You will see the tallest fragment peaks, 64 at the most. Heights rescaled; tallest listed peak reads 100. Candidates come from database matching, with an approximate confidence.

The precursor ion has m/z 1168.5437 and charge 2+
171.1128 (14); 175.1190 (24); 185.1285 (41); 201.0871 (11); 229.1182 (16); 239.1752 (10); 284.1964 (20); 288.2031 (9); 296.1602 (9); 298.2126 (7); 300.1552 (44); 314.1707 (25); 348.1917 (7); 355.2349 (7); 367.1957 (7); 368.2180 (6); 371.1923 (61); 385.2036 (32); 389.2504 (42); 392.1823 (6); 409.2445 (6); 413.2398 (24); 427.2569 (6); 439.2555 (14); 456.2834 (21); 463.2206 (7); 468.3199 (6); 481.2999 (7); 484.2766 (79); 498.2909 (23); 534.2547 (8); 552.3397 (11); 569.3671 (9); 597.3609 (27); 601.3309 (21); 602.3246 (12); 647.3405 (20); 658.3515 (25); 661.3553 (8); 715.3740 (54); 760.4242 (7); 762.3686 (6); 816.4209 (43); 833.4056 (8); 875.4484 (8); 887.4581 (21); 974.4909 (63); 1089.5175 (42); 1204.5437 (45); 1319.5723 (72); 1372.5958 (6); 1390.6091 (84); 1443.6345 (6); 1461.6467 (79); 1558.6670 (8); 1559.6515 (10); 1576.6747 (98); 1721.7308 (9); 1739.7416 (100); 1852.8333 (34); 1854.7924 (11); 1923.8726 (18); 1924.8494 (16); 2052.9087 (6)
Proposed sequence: IAVEALYDAADDDSATGGPDTIR
Estimated confidence: 99%
Competing matches: none
PTMs: none | Monoisotopic mass: 2335.0816 Da | Precursor mass error: -3.7 ppm | Matched intensity: 86% | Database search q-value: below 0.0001 | Protein match: Proteasome subunit beta (prcB, Q0RLT7) | Taxon: Frankia alni | Observed mass: 2335.073 Da | Order taken from the database: I1-A2, P19-D20
Identified fragments: int(AV) (171.1128), y1+ (175.1190), b2+ (185.1285), int(EA) (201.0871), int(VE) (229.1182), b3+ (284.1964), y2+ (288.2031), int(EAL-H2O) (296.1602), int(AVE) (300.1552), int(EAL) (314.1707), int(ALY) (348.1917), int(AVEA) (371.1923), y3+ (389.2504), int(LYD) (392.1823), b4+ (413.2398), a5+ (456.2834), int(ALYD) (463.2206), b5+ (484.2766), a6+ (569.3671), b6+ (597.3609), y5+ (601.3309), y6+ (658.3515), y7+ (715.3740), b7+ (760.4242), y8+ (816.4209), b8+ (875.4484), y9+ (887.4581), y10+ (974.4909), y11+ (1089.5175), y12+ (1204.5437), y13+ (1319.5723), y14-H2O+ (1372.5958), y14+ (1390.6091), y15-H2O+ (1443.6345), y15+ (1461.6467), y16-H2O+ (1558.6670), y16-NH3+ (1559.6515), y16+ (1576.6747), y17-H2O+ (1721.7308), y17+ (1739.7416), y18+ (1852.8333), y19+ (1923.8726), y20+ (2052.9087)

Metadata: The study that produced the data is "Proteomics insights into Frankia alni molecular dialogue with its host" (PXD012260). The sample was prepared from Frankia alni ACN14a. Recorded for this sample: strain: ACN14a. Peptides were generated by digestion with trypsin. MS instrument: Q Exactive.